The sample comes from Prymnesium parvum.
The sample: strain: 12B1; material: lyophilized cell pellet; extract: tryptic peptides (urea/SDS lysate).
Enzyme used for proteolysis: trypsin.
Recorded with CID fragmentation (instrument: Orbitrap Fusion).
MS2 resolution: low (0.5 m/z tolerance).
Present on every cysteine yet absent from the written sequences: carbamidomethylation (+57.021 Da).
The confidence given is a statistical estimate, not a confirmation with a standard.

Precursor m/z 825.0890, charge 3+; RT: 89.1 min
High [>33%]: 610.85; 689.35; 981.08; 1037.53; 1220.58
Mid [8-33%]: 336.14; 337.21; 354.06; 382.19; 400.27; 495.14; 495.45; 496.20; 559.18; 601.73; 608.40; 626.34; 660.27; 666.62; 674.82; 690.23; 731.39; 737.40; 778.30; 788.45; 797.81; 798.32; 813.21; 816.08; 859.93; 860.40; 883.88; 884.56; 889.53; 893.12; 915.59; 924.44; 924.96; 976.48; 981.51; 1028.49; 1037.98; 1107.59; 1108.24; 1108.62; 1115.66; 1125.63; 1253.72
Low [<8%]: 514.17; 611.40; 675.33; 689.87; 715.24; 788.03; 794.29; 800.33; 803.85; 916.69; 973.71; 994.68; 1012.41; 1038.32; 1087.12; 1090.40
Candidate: ENGVLLEGSLLKPSM(+15.99)TVPGVECK
Match probability: 99%
Mods: oxidation on M15 | Chemical formula: C106H181N27O36S2 | Theoretical neutral mass: 2472.2604 Da | Error: -6.2 ppm | Intensity explained: 61% | Backbone bonds with an ion: 13 of 22 | From protein: Fructose-bisphosphate aldolase (AB1Y20_009812, A0AB34K5M0) | Location: 252-274 | Taxon: Prymnesium parvum | Neutral mass: 2472.245 Da | Residues whose order the peaks leave open: E1-N2, G8-S9, P13-M15, P18-K23
Peak identities: [(382.19, "b4-H2O"), (400.27, "b4"), (496.20, "b5-NH3"), (608.40, "b6-H2O"), (610.85, "y11++"), (626.34, "b6"), (674.82, "y12++"), (689.35, "y6"), (731.39, "y13++"), (737.40, "b7-H2O"), (788.03, "y14++"), (788.45, "y7"), (859.93, "y16++"), (889.53, "y8"), (893.12, "b17++"), (915.59, "y17-H2O++"), (924.44, "y17++"), (981.08, "y18++"), (994.68, "b10-H2O"), (1012.41, "b10"), (1037.53, "y19++"), (1087.12, "y20++"), (1115.66, "y21++"), (1125.63, "b11"), (1220.58, "y11"), (1253.72, "b12")]